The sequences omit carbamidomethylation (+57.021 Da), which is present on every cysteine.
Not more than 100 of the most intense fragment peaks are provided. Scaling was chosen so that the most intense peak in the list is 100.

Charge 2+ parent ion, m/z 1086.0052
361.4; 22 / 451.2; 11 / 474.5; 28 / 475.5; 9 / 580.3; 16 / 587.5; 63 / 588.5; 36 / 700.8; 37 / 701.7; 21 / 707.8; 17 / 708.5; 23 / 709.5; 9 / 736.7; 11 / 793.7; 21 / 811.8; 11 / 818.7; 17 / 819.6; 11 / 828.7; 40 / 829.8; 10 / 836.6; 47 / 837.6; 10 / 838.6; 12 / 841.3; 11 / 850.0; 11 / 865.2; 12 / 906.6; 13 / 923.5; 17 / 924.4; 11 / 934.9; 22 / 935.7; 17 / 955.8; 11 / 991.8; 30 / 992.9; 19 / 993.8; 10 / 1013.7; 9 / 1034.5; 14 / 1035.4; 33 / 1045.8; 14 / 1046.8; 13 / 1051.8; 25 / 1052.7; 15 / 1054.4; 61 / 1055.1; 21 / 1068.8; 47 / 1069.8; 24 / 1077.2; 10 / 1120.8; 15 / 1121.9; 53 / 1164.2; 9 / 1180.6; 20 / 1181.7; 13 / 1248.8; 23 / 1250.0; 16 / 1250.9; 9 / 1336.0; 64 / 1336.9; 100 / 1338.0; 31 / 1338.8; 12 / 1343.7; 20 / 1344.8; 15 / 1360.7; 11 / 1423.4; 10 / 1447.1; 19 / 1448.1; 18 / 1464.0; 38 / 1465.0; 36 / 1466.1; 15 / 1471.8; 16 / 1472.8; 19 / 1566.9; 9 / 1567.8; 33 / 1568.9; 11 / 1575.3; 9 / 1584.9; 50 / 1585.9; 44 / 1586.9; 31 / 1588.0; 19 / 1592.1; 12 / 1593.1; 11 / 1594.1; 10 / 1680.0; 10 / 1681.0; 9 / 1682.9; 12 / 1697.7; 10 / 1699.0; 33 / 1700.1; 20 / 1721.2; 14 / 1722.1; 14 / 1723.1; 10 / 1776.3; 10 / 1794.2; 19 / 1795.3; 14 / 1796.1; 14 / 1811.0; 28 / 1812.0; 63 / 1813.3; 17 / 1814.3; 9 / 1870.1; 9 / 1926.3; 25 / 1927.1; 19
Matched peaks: y3 361.4, y4 474.5, y5 587.5, y6 700.8, y7 828.7, y8 991.8, y9 1120.8, y10 1248.8, y11 1336.0, y12 1464.0, y13 1592.1, y14 1721.2, y15^2+ 934.9, b3 451.2, b4 580.3, b5 708.5, b6 836.6, b7 923.5, b8 1051.8, b9 1180.6, b10 1343.7, b11 1471.8, b12 1584.9, b14 1811.0, b15 1926.3, y7-17 811.8, b7-17 906.6, b12-18 1566.9, b12-17 1567.8, b13-18 1680.0, precursor-18^2+ 1077.2, y4 isotope 475.5, y6 isotope 701.7, b5 isotope 709.5, y7 isotope 829.8, b6 isotope 837.6, b7 isotope 924.4, y8 isotope 992.9, b8 isotope 1052.7, b9 isotope 1181.7, y10 isotope 1250.0, b10 isotope 1344.8, y12 isotope 1465.0, b12-17 isotope 1568.9, b12 isotope 1585.9, y13 isotope 1593.1, b13-18 isotope 1681.0, y14 isotope 1722.1, b15 isotope 1927.1
Rank 1: CE(+14.02)M(+15.99)EQQSQEYQILLDVK
How sure: fair, 80%
Other possibilities: CEM(+15.99)E(+14.02)QQSQEYQILLDVK (speculative, 10%)
Protein match: Keratin, type I cytoskeletal 16 (KRT16, P08779) | Protein's organism: Homo sapiens

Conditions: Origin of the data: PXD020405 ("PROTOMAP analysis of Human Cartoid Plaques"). The specimen is from Homo sapiens. The sample: material: carotid atherosclerotic plaque tissue; clinical group: carotid atherosclerosis; method: SDS-PAGE in-gel tryptic digest, label-free LC-MS/MS; fraction: gel band 12. Digestion of the proteins employed trypsin. How were the ions fragmented? By CID. Fragment m/z values are accurate only to about 0.5.